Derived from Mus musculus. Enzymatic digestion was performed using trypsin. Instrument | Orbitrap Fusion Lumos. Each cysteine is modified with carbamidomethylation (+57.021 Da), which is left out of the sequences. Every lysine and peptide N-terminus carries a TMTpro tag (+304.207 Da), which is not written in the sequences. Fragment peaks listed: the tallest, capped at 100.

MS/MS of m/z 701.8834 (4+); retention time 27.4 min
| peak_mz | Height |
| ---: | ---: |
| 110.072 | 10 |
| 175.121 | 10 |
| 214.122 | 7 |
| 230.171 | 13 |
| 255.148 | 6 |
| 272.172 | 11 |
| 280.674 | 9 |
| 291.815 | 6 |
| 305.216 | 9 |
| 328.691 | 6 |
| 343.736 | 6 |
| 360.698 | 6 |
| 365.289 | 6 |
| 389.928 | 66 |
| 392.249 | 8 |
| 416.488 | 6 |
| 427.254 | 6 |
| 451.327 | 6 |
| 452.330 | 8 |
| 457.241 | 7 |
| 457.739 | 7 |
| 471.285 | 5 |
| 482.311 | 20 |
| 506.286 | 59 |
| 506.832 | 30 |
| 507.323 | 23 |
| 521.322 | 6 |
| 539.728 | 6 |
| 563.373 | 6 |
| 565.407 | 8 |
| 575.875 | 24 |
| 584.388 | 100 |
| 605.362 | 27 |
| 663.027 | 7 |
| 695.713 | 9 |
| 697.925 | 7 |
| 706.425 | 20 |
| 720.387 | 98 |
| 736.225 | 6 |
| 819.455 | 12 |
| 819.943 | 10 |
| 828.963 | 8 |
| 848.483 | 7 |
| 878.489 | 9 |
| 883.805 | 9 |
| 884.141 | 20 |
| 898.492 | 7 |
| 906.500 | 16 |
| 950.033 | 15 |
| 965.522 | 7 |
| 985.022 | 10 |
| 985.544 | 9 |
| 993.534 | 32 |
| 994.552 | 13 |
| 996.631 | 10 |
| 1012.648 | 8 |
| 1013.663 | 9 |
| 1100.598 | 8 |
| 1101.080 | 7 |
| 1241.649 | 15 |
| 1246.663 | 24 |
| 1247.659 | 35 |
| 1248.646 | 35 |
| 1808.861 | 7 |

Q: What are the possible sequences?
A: SNVDVSSGVEDEDPKRPLPR (99%)

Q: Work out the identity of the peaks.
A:
584.388 y7++
720.387 b4
389.928 y7+++
506.286 b2
993.534 b7
605.362 b3
575.875 y7-NH3++
482.311 y4
706.425 y9++
906.500 b6
950.033 y14++
819.455 b5
272.172 y2
175.121 y1
819.943 y11-NH3++
985.022 y15-NH3++
695.713 y16+++
305.216 whole tag
878.489 a6
1100.598 y17++
392.249 b1
214.122 NV internal
697.925 y9-NH3++
965.522 a7
255.148 y2-NH3
471.285 y9+++

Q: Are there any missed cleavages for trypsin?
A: 1, C-terminal to K15.

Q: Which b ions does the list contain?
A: b1, b2, b3, b4, b5, b6 and b7.

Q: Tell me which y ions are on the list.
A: y1, y2, y4, y7, y9, y14, y16 and y17.